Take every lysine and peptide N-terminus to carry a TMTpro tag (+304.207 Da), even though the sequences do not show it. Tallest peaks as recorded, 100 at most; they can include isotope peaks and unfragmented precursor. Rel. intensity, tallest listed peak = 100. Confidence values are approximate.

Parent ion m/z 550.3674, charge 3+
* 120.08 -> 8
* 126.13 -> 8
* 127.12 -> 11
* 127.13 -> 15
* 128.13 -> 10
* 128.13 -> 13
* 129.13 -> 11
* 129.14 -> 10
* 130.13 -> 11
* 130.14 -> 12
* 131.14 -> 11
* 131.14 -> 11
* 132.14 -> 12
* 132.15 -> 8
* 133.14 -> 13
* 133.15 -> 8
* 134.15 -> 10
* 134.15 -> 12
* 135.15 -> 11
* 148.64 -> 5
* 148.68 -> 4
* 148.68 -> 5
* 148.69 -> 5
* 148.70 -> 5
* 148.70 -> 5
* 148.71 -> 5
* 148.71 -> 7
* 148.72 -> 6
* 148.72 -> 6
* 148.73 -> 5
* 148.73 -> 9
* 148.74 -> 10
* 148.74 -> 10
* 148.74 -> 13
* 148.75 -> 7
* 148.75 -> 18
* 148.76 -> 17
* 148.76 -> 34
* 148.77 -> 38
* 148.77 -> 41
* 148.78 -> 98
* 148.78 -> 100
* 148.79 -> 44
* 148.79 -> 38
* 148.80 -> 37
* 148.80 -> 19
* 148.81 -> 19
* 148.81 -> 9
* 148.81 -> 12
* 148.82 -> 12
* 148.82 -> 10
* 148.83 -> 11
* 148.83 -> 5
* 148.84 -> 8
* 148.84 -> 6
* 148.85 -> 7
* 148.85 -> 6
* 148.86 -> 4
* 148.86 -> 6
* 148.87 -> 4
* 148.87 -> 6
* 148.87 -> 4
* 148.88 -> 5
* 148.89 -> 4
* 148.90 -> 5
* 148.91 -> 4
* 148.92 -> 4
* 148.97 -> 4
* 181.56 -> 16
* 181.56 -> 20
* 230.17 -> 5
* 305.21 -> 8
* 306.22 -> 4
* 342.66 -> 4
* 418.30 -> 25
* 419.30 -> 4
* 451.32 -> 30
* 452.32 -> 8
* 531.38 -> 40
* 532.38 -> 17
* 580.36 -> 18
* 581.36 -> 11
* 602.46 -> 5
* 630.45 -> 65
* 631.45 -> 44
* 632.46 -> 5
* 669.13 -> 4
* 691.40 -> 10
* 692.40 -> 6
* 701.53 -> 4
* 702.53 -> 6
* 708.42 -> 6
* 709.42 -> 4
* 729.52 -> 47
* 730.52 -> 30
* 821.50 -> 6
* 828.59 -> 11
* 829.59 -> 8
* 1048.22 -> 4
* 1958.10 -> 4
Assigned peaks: 126.13: tag reporter; 127.12: tag reporter; 127.13: tag reporter; 128.13: tag reporter; 128.13: tag reporter; 129.13: tag reporter; 129.14: tag reporter; 130.13: tag reporter; 130.14: tag reporter; 131.14: tag reporter; 131.14: tag reporter; 132.14: tag reporter; 132.15: tag reporter; 133.14: tag reporter; 133.15: tag reporter; 134.15: tag reporter; 134.15: tag reporter; 135.15: tag reporter; 305.21: cleaved tag; 306.22: cleaved tag isotope; 418.30: b1; 419.30: b1 isotope; 451.32: y1; 452.32: y1 isotope; 531.38: b2; 532.38: b2 isotope; 580.36: y2; 581.36: y2 isotope; 602.46: a3; 630.45: b3; 631.45: b3 isotope; 632.46: b3 2nd isotope; 691.40: y3-NH3; 692.40: y3-NH3 isotope; 701.53: a4; 708.42: y3; 709.42: y3 isotope; 729.52: b4; 730.52: b4 isotope; 821.50: y4; 828.59: b5; 829.59: b5 isotope
Proposed peptides:
* ILVVVLQEK: 0.99
Elemental formula: C65[13C]14H139N13[15N]4O19
Calculated monoisotopic mass: 1648.0784 Da
Explained intensity: 43%
Protein's organism: Homo sapiens
Residues whose order the peaks leave open: none

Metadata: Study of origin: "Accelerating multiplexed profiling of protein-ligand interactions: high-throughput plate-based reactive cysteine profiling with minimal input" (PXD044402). The sample derives from Homo sapiens. The sample: strain: HEK293T; material: cell lysate; extract: DBIA-labelled cysteine peptides, streptavidin enrichment. Digest: trypsin. The mass spectrometer used was Orbitrap Eclipse, with HCD as the fragmentation method.